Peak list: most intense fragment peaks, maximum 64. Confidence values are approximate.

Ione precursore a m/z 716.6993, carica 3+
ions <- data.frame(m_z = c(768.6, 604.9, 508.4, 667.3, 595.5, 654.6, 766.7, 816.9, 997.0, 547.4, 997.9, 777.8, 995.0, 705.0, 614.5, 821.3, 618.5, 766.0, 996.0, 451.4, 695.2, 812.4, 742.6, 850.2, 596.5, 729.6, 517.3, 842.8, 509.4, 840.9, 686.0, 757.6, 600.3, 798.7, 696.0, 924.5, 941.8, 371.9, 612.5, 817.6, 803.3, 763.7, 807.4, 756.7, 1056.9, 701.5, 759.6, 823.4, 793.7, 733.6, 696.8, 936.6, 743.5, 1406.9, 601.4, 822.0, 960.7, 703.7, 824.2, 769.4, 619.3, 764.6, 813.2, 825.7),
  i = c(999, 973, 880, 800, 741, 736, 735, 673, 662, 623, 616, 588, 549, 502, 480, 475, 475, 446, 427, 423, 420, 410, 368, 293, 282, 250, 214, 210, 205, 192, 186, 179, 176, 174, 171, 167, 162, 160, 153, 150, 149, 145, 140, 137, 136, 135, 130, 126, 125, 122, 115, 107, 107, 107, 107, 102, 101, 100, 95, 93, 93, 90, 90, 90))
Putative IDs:
1. TAESQTPTPSATSFFSGK(tmtpro) [90%]
Modified residues: a TMTpro tag on K18 | Calculated mass: 2147.0707 Da | Precursor mass error: +2.5 ppm | Intensity explained: 42% | Bond coverage: 7 of 17 | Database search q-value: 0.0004
Matched peaks: 371.9 y4++; 451.4 y1+; 508.4 y2+; 509.4 y2+ M+1; 517.3 b5+; 595.5 y3+; 596.5 y3+ M+1; 618.5 y9++ or b6+; 667.3 y10++; 695.2 b14-H2O++; 742.6 y4+; 743.5 y4+ M+1; 766.0 y12++; 768.6 b15-H2O++; 777.8 b15++; 816.9 y13++; 821.3 b16++; 1406.9 b14+

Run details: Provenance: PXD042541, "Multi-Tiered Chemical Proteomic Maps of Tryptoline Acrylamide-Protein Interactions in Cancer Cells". The sample comes from Homo sapiens. Experimental condition: strain: Ramos; material: cells. The digestion used trypsin. Fragmentation was carried out by CID. Fragment m/z values are accurate only to about 0.5.